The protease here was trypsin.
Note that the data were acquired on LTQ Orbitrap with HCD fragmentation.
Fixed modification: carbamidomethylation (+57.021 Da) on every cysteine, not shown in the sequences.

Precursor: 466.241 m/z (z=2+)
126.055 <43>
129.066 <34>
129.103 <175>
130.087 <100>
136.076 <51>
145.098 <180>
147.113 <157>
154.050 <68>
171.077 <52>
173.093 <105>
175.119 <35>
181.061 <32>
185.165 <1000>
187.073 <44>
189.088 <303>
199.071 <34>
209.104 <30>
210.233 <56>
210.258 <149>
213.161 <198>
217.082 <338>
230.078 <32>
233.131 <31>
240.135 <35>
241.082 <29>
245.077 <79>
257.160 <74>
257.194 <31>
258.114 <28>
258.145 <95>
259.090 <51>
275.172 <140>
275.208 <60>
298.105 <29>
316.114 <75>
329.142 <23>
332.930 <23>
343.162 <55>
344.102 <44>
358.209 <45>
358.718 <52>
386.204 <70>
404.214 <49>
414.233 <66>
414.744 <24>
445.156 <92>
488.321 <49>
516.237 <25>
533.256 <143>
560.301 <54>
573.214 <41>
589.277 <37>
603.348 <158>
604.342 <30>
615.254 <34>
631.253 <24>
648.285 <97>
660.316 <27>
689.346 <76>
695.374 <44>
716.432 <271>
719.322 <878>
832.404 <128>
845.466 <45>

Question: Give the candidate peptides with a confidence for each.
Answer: VIADEEQK
Assignment confidence: almost certain, 99%

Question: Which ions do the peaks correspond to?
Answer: [(147.113, "y1"), (275.172, "y2"), (404.214, "y3"), (533.256, "y4"), (648.285, "y5"), (719.322, "y6"), (832.404, "y7"), (213.161, "b2"), (129.103, "y1-H2O"), (130.087, "y1-NH3"), (257.160, "y2-H2O"), (258.145, "y2-NH3"), (386.204, "y3-H2O"), (631.253, "y5-NH3"), (185.165, "a2"), (187.073, "int. AD"), (217.082, "int. DE-CO"), (245.077, "int. DE"), (298.105, "int. ADE-H2O"), (316.114, "int. ADE"), (445.156, "int. ADEE")]

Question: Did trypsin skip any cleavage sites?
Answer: None present.